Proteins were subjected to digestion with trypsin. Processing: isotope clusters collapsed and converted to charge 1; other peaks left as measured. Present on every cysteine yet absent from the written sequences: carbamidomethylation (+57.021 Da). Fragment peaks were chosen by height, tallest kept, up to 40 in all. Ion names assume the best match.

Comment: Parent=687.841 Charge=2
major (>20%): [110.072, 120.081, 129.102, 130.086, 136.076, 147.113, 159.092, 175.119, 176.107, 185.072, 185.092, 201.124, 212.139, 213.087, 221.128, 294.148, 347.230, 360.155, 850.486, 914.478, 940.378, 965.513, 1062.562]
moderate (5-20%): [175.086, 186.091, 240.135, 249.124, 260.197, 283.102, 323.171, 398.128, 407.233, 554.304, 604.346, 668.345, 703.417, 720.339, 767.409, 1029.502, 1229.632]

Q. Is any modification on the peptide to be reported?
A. Yes. To be listed: oxidation on M10.

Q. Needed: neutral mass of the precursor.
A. Taking the proton mass 1.00728 off the m/z and then multiplying by 2 gives 1373.667 Da.

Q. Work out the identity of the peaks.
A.
120.081: immonium F
221.128: a_2
147.113: y_1
129.102: y_1-H2O
130.086: y_1-NH3
360.155: PDF internal
1062.562: y_9-CH4SO
294.148: y_2
850.486: y_7-CH4SO
965.513: y_8-CH4SO
914.478: y_7
249.124: b_2
668.345: y_5
604.346: y_5-CH4SO
703.417: y_6-CH4SO
767.409: y_6
720.339: PDFVNF internal
1029.502: y_8
407.233: y_3
554.304: y_4

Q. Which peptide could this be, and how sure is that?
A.
* FTPDFVNFLM(+15.99)K, 0.99

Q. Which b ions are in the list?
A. b2.

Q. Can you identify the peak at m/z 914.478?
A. Peak m/z 914.478 -> y_7: the last 7 residues (FVNFLMK), charge 1+.